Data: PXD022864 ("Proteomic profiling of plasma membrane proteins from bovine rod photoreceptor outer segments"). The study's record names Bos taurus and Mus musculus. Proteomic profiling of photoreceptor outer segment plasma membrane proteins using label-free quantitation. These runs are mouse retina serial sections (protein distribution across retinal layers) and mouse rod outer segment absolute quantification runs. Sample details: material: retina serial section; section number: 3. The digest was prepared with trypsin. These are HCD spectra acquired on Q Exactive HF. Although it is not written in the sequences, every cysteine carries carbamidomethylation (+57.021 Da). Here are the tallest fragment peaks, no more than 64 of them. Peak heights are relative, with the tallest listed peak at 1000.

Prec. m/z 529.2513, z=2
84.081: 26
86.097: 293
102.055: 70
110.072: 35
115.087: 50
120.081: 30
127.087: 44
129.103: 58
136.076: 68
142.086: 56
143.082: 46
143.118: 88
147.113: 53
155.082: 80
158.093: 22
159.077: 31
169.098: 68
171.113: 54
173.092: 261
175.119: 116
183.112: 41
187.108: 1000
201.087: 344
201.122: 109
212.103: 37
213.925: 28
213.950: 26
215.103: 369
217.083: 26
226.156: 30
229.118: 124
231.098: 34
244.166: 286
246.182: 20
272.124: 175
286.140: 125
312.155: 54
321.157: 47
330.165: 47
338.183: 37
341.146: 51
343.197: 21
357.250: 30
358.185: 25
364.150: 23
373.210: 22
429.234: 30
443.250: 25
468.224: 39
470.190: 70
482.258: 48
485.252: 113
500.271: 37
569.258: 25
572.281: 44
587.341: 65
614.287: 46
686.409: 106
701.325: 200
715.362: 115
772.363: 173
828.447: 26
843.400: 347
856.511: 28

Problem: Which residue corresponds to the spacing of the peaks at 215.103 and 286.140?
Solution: The residue mass of alanine (A) is 71.037, which matches the gap of 71.037.

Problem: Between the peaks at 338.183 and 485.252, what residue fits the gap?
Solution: Gap 147.069: phenylalanine (F), residue mass 147.068.

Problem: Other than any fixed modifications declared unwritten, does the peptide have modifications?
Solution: Negative.

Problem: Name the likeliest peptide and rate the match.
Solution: DVAASEFYR 99%

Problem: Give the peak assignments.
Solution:
102.055 → Imm-E
115.087 → AA-CO internal
120.081 → Imm-F
136.076 → Imm-Y
143.082 → AA internal
143.118 → VA-CO internal
158.093 → y1-NH3+
159.077 → AS internal
171.113 → VA internal
175.119 → y1+
187.108 → a2+
215.103 → b2+
217.083 → SE internal
286.140 → b3+
321.157 → y2-NH3+
338.183 → y2+
364.150 → SEF internal
468.224 → y3-NH3+
485.252 → y3+
701.325 → y5+
772.363 → y6+
843.400 → y7+

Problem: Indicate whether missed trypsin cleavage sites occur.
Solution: The peptide contains none.

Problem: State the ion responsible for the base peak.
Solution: The peak at m/z 187.108 belongs to a2+, i.e. the first 2 residues (DV), charge 1+, minus CO.

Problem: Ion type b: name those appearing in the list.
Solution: b2 and b3.